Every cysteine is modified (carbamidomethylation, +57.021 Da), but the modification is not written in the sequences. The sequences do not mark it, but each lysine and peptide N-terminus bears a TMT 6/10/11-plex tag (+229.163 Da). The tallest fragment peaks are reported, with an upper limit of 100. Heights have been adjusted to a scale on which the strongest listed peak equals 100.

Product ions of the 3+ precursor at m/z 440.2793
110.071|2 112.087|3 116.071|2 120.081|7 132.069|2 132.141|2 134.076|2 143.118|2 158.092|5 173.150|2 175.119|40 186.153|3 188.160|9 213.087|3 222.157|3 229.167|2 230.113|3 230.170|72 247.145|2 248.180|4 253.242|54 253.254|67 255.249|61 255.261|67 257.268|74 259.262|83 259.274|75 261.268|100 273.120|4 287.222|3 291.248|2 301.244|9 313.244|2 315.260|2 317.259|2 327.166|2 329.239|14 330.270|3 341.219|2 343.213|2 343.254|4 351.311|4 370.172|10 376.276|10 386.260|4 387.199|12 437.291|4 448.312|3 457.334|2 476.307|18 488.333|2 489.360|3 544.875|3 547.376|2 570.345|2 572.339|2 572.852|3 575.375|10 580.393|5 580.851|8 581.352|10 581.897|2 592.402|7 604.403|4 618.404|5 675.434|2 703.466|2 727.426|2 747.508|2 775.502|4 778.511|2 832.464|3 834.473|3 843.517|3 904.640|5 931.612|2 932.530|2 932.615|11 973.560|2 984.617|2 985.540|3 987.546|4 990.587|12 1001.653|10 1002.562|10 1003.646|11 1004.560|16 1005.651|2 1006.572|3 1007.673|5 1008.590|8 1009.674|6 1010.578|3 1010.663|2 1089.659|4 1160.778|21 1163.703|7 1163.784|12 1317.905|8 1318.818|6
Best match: VFVKPDR
Est. probability: 90%
Also possible: none close
Elemental formula: C56[13C]8H105N13[15N]2O14
Error: -1.0 ppm
Intensity explained: 21%
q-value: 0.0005
Observed mass: 1317.816 Da
Residues whose order the peaks leave open: P5-D6
Interpreted peaks: 175.119 (y1), 387.199 (y3), 843.517 (y5), 990.587 (y6), 329.239 (b1), 476.307 (b2), 575.375 (b3), 158.092 (y1-NH3), 273.120 (y2-NH3), 370.172 (y3-NH3), 727.426 (y4-NH3), 973.560 (y6-NH3), 301.244 (a1), 448.312 (a2), 547.376 (a3), 1318.818 (p), 112.087 (imm(R-NH3)), 120.081 (imm(F)), 230.170 (cleaved tag)

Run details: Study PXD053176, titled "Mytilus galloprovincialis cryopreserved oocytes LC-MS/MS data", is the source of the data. The sample was obtained from Mytilus galloprovincialis. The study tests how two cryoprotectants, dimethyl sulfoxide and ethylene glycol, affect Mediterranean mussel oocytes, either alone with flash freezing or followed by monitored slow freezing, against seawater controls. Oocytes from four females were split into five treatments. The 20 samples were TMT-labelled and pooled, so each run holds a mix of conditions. Sample details: material: oocytes; multiplexed conditions: seawater control, DMSO 1.5 M, ethylene glycol 1.5 M, each cryoprotectant with flash freezing or monitored slow freezing; fraction: 7. Protein cleavage by trypsin. Instrument used: LTQ Orbitrap Elite.